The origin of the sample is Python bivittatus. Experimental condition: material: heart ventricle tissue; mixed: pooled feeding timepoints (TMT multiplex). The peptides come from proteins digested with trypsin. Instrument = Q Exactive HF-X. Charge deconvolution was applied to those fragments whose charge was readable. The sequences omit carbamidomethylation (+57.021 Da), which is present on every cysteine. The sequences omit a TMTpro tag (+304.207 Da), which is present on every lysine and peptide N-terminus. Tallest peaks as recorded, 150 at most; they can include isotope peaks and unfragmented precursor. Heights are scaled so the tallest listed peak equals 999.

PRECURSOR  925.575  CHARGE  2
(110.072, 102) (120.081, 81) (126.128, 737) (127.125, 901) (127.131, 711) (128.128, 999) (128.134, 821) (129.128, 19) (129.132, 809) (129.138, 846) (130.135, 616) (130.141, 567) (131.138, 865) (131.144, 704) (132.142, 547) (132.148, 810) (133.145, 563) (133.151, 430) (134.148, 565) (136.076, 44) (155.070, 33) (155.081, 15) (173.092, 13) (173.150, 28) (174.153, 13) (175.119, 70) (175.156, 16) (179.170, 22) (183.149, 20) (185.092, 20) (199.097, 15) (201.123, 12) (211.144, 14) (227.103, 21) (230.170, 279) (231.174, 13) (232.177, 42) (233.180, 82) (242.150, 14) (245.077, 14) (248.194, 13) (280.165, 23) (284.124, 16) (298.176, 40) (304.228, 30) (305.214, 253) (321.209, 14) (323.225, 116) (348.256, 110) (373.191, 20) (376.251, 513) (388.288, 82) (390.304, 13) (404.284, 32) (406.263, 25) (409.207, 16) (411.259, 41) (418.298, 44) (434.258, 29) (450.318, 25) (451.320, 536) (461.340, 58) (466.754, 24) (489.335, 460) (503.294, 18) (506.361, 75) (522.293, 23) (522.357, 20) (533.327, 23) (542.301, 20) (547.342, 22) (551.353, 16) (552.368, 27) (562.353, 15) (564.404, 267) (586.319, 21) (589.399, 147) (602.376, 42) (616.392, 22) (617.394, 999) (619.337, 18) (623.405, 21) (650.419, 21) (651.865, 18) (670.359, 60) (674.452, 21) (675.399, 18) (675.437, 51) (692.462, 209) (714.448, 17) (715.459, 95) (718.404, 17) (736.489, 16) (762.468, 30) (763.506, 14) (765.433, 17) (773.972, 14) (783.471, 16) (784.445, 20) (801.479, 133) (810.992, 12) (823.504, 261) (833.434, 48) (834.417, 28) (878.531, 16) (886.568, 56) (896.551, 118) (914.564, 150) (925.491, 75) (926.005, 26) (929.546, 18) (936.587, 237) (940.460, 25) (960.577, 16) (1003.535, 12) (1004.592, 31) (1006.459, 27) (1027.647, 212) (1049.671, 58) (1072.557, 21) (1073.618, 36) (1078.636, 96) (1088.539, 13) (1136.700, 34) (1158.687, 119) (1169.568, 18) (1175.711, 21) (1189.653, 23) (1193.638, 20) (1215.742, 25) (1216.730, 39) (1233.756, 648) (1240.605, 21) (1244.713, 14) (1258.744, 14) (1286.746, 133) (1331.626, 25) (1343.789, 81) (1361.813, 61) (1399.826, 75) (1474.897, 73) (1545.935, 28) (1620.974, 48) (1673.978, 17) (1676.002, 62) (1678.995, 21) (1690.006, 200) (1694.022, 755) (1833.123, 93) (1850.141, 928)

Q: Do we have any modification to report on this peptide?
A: None to report.

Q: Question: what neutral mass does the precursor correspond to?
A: In daltons, 1849.135, from (m/z − 1.00728) × 2.

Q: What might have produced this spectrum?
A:
1. ALQPSILMQLK | 99%

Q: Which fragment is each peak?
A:
126.13,reporter
127.13,reporter
127.13,reporter
128.13,reporter
128.13,reporter
129.13,reporter
129.13,reporter
129.14,reporter
130.14,reporter
130.14,reporter
131.14,reporter
131.14,reporter
132.14,reporter
132.15,reporter
133.15,reporter
133.15,reporter
134.15,reporter
185.09,PS internal
201.12,SI internal
242.15,LQ internal
280.17,PSI-H2O internal
298.18,PSI internal
305.21,cleaved tag
348.26,a1
373.19,LMQ internal
376.25,b1
411.26,PSIL internal
451.32,y1
461.34,a2
489.34,b2
542.30,PSILM internal
564.40,y2
589.40,a3
617.39,b3
670.36,PSILMQ internal
674.45,y3-H2O
675.44,y3-NH3
692.46,y3
714.45,b4
783.47,b5-H2O
784.45,b5-NH3
801.48,b5
823.50,y4
886.57,a6
896.55,b6-H2O
914.56,b6
936.59,y5
1027.65,b7
1049.67,y6
1136.70,y7
1158.69,b8
1215.74,y8-H2O
1216.73,y8-NH3
1233.76,y8
1258.74,a9
1286.75,b9
1361.81,y9
1399.83,b10
1474.90,y10
1850.14,prec